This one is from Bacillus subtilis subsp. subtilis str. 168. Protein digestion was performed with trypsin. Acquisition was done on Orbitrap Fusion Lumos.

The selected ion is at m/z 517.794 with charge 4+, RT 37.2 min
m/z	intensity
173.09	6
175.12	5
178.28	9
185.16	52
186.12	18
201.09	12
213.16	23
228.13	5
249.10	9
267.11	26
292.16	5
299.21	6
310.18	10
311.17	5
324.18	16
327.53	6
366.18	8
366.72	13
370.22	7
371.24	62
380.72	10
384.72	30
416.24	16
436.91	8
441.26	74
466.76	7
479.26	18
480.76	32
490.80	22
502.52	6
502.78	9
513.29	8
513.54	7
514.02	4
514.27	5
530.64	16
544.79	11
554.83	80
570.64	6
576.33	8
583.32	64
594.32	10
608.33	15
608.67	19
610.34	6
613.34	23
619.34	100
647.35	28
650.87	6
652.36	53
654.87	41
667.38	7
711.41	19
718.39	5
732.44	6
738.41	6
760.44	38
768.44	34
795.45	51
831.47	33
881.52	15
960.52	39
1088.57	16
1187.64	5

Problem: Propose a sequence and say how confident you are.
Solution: LVEHPAIAEAGVIGKPDPVR - 0.99

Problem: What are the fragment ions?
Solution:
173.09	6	internal-AE-CO
175.12	5	y1
178.28	9	?
185.16	52	a2
186.12	18	y3++
201.09	12	internal-AE
213.16	23	b2
228.13	5	internal-AGV
249.10	9	internal-EH-H2O
267.11	26	internal-EH
292.16	5	y5++
299.21	6	internal-IGK
310.18	10	?
311.17	5	?
324.18	16	b6++
327.53	6	y9+++
366.18	8	internal-VEH
366.72	13	?
370.22	7	y11+++
371.24	62	y3
380.72	10	b7++
384.72	30	y7++
416.24	16	b8++
436.91	8	y13+++
441.26	74	y8++
466.76	7	?
479.26	18	b4
480.76	32	b9++
490.80	22	y9++
502.52	6	?
502.78	9	?
513.29	8	precursor-H2O++++
513.54	7	precursor-NH3++++
514.02	4	?
514.27	5	?
530.64	16	y16+++
544.79	11	b11++
554.83	80	y11++
570.64	6	?
576.33	8	?
583.32	64	y5
594.32	10	b12++
608.33	15	?
608.67	19	?
610.34	6	y12-H2O++
613.34	23	?
619.34	100	?
647.35	28	b6
650.87	6	b13++
652.36	53	y19+++
654.87	41	y13++
667.38	7	?
711.41	19	y6
718.39	5	?
732.44	6	a7
738.41	6	y15-NH3++
760.44	38	b7
768.44	34	y7
795.45	51	y16++
831.47	33	b8
881.52	15	y8
960.52	39	b9
1088.57	16	b11
1187.64	5	b12

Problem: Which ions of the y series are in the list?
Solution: y1, y3, y5, y6, y7, y8, y9, y11, y13, y16 and y19.